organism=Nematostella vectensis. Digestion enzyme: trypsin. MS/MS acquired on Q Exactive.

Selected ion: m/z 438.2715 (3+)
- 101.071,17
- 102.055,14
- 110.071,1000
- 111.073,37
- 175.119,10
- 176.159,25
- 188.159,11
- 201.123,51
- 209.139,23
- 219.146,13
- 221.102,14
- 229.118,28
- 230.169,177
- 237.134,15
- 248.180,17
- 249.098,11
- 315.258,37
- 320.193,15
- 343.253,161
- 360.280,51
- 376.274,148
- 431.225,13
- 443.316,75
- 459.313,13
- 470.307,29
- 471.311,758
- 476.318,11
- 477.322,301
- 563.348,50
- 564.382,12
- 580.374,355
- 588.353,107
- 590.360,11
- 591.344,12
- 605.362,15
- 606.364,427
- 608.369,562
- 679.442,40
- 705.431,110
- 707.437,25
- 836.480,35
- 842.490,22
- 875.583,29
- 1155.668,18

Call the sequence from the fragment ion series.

From precursor m/z 438.2715 and charge 3+, the neutral mass comes to 1311.793 Da.

In the y series, reading runs from the C-terminus and begins at water plus a proton (19.018):
y1 376.274: +357.256 = K(+229.16)
y2 477.322: +101.048 = T
y3 606.364: +129.042 = E
y4 705.431: +99.067 = V
y5 842.490: +137.059 = H
Gap between the last y ion and the whole peptide (MH+): 470.31 = a gap that could be L/I + Q, after taking off the terminal +229.16

Reading from the N-terminal end, the b series starts at a proton (1.007):
b1 343.253: +342.246 = L/I with the terminal +229.16
b2 471.311: +128.058 = Q
b3 608.369: +137.058 = H
b4 707.437: +99.068 = V
b5 836.480: +129.043 = E
MH+ less water exceeds the last b ion by 458.31, corresponding to a gap that could be K(+229.16) + T

The matching peptide is [TMT6plex]-LQHVETK[TMT6plex]; 1311.792 Da is its calculated mass. The ladders do not distinguish L from I.

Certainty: almost certain, 99%
Matched peaks: 376.274 y(1) +K[TMT6plex], 477.322 y(2) +T, 606.364 y(3) +E, 705.431 y(4) +V, 842.490 y(5) +H, 343.253 b(1) +[TMT6plex]-L, 471.311 b(2) +Q, 608.369 b(3) +H, 707.437 b(4) +V, 836.480 b(5) +E, 459.313 y(2)-H2O, 588.353 y(3)-H2O, 590.360 b(3)-H2O, 591.344 b(3)-NH3, 315.258 a(1), 443.316 a(2), 580.374 a(3), 679.442 a(4), 201.123 VE-CO internal, 209.139 HV-CO internal, 229.118 VE internal, 237.134 HV internal, 101.071 immonium Q, 102.055 immonium E, 110.071 immonium H, 230.169 whole tag, 111.073 immonium H isotope